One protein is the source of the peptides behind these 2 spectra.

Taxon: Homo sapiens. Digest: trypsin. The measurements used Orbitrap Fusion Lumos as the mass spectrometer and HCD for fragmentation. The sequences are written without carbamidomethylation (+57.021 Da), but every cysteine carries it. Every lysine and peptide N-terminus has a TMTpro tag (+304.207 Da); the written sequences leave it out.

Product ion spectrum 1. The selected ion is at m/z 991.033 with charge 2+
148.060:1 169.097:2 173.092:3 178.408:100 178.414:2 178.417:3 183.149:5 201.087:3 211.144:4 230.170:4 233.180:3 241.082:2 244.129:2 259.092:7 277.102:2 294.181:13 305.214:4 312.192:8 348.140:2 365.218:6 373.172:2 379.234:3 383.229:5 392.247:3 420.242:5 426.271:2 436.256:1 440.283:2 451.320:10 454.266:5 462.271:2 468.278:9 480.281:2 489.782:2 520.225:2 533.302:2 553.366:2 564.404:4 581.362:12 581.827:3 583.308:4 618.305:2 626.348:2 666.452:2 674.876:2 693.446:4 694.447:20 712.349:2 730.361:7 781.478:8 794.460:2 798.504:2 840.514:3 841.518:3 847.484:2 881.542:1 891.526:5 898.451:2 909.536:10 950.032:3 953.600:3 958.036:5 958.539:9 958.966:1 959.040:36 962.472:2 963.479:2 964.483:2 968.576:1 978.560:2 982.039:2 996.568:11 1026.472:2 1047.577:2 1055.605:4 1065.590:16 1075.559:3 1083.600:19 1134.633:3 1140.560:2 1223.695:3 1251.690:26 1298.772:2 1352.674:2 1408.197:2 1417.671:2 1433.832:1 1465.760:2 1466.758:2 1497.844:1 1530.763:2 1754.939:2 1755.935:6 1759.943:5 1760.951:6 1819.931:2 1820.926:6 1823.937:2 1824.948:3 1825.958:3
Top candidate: YLLSQSSPAPLTAAEE [90%]
Fragment annotation: 148.06: y1, 277.10: y2, 348.14: y3, 520.23: y5, 730.36: y7, 898.45: y9, 468.28: b1, 581.36: b2, 694.45: b3, 781.48: b4, 909.54: b5, 996.57: b6, 1083.60: b7, 1251.69: b9, 259.09: y2-H2O, 712.35: y7-H2O, 891.53: b5-H2O, 978.56: b6-H2O, 1065.59: b7-H2O, 440.28: a1, 553.37: a2, 666.45: a3, 881.54: a5, 968.58: a6, 1055.61: a7, 1223.70: a9, 244.13: int(TAA), 294.18: int(PLT-H2O), 312.19: int(PLT), 373.17: int(TAAE), 379.23: int(PAPL), 383.23: int(APLT), 454.27: int(PLTAA), 480.28: int(PAPLT), 583.31: int(PLTAAE), 305.21: tag ion

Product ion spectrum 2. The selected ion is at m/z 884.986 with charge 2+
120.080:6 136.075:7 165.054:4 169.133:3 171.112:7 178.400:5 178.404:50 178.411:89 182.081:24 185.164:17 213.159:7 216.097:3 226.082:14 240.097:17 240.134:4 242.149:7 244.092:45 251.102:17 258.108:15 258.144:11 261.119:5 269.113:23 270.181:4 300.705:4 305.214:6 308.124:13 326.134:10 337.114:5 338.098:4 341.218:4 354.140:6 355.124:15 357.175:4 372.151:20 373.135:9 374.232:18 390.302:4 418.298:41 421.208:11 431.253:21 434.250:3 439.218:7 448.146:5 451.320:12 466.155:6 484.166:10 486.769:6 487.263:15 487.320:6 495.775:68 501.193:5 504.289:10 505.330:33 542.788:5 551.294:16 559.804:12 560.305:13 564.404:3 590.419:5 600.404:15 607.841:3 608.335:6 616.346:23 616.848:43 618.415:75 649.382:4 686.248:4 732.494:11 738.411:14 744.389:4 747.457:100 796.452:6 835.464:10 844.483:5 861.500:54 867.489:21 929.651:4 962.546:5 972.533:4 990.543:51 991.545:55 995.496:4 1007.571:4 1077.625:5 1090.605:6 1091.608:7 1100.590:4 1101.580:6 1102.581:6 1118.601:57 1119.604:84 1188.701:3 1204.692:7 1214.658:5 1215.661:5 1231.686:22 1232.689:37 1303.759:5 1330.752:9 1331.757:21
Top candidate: ISIENEQLVIGSY [99%]
Fragment annotation: 182.08: y1, 269.11: y2, 326.13: y3, 439.22: y4, 418.30: b1, 505.33: b2, 618.42: b3, 747.46: b4, 861.50: b5, 990.54: b6, 1118.60: b7, 1231.69: b8, 1330.75: b9, 251.10: y2-H2O, 308.12: y3-H2O, 421.21: y4-H2O, 487.32: b2-H2O, 600.40: b3-H2O, 972.53: b6-H2O, 1100.59: b7-H2O, 1101.58: b7-NH3, 1214.66: b8-NH3, 390.30: a1, 590.42: a3, 962.55: a6, 1090.61: a7, 240.13: int(IGS-H2O), 258.14: int(IGS), 270.18: int(VIG), 341.22: int(QLV), 354.14: int(NEQ-H2O), 355.12: int(ENE-H2O), 357.18: int(IEN), 372.15: int(NEQ), 373.14: int(ENE), 501.19: int(ENEQ), 136.08: imm Y, 305.21: tag ion, 991.55: b6 isotope, 1091.61: a7 isotope, 1102.58: b7-NH3 isotope, 1215.66: b8-NH3 isotope

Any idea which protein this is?
Twinfilin-1 (TWF1, Q12792).

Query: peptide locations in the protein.
ISIENEQLVIGSY (30-42), YLLSQSSPAPLTAAEE (137-152).

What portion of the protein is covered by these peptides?
The peptides cover 29 of the 350 residues, i.e. 8%.